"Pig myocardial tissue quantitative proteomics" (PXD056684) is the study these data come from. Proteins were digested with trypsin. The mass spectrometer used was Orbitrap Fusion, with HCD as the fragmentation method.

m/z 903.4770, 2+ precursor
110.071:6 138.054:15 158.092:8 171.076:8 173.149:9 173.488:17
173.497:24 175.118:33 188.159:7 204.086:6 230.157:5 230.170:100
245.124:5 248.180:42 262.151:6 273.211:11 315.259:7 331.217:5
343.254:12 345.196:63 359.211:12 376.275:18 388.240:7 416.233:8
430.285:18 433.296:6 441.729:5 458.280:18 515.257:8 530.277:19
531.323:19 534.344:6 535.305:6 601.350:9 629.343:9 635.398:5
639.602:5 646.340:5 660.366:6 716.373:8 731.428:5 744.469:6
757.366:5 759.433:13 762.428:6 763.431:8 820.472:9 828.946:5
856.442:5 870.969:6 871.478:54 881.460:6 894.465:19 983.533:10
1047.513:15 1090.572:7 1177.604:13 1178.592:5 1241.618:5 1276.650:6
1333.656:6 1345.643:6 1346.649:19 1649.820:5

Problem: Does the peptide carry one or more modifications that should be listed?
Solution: Yes. To be listed: a TMT 6/10/11-plex tag on the N-terminus.

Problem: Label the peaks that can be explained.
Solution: 175.118 = y1 +R | 262.151 = y2 +S | 531.323 = y5 +GVL | 660.366 = y6 +E | 759.433 = y7 +V | 1090.572 = y10 +TTE | 1177.604 = y11 +S | 416.233 = b2 +(tmt)-GE | 530.277 = b3 +N | 629.343 = b4 +V | 716.373 = b5 +S | 1047.513 = b8 +TTE | 158.092 = y1-NH3 | 245.124 = y2-NH3 | 388.240 = a2 | 601.350 = a4 | 894.465 = precursor-H2O++ | 230.170 = tag ion

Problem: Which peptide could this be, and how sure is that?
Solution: (tmt)-GENVSTTEVEGVLSR
ID confidence: confident, 99%

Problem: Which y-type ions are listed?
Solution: y1, y2, y5, y6, y7, y10 and y11.

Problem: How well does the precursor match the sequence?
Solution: Calculated m/z 903.4758 implies an error of +1.4 ppm.